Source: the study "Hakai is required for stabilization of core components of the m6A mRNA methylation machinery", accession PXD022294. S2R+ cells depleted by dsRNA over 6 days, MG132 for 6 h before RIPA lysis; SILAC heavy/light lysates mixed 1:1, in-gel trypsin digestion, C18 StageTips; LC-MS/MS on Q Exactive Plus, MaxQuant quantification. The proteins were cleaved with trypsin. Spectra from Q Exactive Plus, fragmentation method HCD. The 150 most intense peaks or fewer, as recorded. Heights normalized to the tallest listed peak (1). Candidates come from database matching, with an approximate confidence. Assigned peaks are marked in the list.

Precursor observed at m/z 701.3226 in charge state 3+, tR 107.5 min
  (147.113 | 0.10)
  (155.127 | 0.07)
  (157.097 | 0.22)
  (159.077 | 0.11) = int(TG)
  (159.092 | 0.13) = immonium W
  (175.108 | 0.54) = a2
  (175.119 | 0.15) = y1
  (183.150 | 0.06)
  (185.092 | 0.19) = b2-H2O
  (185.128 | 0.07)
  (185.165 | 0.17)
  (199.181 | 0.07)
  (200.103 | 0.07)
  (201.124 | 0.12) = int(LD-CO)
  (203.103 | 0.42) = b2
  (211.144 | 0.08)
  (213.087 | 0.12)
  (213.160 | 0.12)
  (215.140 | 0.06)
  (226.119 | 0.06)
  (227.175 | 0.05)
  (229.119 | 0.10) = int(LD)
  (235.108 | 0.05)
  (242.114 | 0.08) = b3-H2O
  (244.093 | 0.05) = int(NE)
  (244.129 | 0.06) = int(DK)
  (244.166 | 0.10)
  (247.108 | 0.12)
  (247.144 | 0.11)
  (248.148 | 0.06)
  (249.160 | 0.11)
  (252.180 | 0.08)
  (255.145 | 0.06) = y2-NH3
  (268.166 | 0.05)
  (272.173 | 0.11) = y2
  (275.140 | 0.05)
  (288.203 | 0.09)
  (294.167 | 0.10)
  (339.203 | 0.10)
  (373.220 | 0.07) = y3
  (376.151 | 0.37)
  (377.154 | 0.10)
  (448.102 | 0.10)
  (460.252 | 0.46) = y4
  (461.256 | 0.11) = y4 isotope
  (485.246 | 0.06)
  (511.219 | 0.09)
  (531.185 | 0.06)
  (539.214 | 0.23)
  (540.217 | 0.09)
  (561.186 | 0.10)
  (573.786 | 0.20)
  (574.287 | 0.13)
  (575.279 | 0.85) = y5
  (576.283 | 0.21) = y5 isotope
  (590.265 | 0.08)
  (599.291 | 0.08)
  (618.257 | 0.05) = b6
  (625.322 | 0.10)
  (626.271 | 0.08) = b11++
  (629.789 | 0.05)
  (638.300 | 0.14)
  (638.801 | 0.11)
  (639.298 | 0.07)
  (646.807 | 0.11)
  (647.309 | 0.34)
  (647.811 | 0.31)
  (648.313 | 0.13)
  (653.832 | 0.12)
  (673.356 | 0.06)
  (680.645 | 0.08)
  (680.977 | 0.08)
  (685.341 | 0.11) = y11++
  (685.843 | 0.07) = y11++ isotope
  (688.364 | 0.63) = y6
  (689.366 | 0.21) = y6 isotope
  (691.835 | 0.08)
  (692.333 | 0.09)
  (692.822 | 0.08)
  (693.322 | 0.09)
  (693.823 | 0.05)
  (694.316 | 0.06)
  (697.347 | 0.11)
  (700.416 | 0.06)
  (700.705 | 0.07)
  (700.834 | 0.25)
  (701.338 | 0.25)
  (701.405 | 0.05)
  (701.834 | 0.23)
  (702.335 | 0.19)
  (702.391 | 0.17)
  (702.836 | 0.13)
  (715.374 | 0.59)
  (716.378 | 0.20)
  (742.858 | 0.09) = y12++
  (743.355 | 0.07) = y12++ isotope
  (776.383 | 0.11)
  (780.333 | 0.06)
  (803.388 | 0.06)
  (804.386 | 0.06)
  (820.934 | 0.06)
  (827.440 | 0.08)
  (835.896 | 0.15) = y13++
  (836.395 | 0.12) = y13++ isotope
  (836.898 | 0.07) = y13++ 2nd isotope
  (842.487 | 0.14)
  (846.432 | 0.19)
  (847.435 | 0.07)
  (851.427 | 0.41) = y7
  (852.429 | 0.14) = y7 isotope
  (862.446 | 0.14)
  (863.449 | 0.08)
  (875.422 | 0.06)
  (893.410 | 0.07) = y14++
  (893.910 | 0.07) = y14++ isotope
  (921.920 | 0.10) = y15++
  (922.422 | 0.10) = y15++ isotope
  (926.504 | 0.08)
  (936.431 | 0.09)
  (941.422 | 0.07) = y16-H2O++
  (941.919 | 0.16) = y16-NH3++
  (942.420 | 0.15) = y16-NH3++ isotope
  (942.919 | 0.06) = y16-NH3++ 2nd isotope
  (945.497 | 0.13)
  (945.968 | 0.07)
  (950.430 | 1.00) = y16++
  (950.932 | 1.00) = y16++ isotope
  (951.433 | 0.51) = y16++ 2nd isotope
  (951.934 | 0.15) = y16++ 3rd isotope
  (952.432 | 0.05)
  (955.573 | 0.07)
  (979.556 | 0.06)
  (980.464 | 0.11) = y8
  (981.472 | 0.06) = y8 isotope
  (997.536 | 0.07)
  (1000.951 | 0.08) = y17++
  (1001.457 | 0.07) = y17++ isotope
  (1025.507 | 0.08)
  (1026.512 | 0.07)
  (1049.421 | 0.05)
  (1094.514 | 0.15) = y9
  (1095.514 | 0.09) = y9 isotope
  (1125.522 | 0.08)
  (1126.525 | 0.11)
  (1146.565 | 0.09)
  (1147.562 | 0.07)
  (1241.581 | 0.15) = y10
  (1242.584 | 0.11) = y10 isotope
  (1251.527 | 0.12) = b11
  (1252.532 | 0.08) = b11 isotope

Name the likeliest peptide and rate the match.
TTGGDWDKFNEYLDSTPR (confidence 99%)

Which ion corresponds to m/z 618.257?
Ion b6 is the peak at m/z 618.257: the first 6 residues (TTGGDW), charge 1+.

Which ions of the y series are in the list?
y1, y2, y3, y4, y5, y6, y7, y8, y9, y10, y11, y12, y13, y14, y15, y16 and y17.